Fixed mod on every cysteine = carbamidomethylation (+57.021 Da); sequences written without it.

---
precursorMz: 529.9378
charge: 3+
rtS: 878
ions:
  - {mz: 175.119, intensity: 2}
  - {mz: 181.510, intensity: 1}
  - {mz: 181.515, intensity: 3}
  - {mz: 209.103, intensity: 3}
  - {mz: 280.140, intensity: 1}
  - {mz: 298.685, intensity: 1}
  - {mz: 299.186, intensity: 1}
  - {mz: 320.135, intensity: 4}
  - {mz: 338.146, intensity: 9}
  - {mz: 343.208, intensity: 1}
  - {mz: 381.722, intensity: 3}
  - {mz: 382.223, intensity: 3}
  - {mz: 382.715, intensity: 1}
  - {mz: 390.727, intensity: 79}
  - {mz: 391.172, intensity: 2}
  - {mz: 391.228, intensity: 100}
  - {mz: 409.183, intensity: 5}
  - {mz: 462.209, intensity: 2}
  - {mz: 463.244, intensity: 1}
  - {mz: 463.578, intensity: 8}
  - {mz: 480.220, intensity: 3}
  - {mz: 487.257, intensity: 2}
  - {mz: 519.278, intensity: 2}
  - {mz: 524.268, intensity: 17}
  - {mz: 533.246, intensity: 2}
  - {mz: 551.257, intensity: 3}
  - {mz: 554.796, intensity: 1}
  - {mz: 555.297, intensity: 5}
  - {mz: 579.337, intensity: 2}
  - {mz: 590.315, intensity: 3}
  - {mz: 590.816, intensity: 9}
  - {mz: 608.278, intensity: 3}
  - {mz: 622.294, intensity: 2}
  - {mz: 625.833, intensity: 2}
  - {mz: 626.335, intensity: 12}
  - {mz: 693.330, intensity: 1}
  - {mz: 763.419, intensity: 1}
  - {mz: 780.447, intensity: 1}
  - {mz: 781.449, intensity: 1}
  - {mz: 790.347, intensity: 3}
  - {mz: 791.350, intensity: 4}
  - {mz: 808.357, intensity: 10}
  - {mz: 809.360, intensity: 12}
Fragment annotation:
m/z 175.119: y1 +R
m/z 343.208: y3 +PA
m/z 298.685: y5^2+ +PR
m/z 780.447: y7 +PS
m/z 390.727: y7^2+
m/z 519.278: y10^2+ +AAD
m/z 554.796: y11^2+ +A
m/z 590.315: y12^2+ +A
m/z 625.833: y13^2+ +A
m/z 463.244: y14^3+ +H
m/z 338.146: b3 +EAH
m/z 409.183: b4 +A
m/z 480.220: b5 +A
m/z 551.257: b6 +A
m/z 622.294: b7 +A
m/z 693.330: b8 +A
m/z 808.357: b9 +D
m/z 579.337: y5-NH3
m/z 763.419: y7-NH3
m/z 381.722: y7-H2O^2+
m/z 320.135: b3-H2O
m/z 391.172: b4-H2O
m/z 462.209: b5-H2O
m/z 533.246: b6-H2O
m/z 790.347: b9-H2O
m/z 209.103: internal-AH
m/z 280.140: internal-AHA
Proposed sequence: EAHAAAAADPSPRPAR
ID confidence: very high
Modified residues: none | Explained intensity: 45% | Bonds covered: 11 of 15 | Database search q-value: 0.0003 | Protein: Dynein heavy chain (CHLRE_01g021950v5, A0A2K3E6A9) | Taxon: Chlamydomonas reinhardtii | Neutral mass: 1586.792 Da | Order not shown by the fragments: E1-A2, P10-S11, P12-R13, P14-A15

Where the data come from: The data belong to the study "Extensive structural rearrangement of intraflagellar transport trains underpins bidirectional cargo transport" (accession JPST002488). Taxon: Chlamydomonas reinhardtii. Experimental condition: strain: CC-4422 (dhc1b-3, mt+); genotype: dhc1b-3 temperature-sensitive dynein-2 heavy chain mutant; material: cilia; treatment: 34 °C for 10 hours, in situ DSSO cross-linking; medium: Tris-acetate-phosphate (TAP); extract: DSSO cross-linked peptides, size exclusion chromatography fraction; fraction: SEC B12. The peptides result from digestion with trypsin. Acquisition instrument: Orbitrap Eclipse.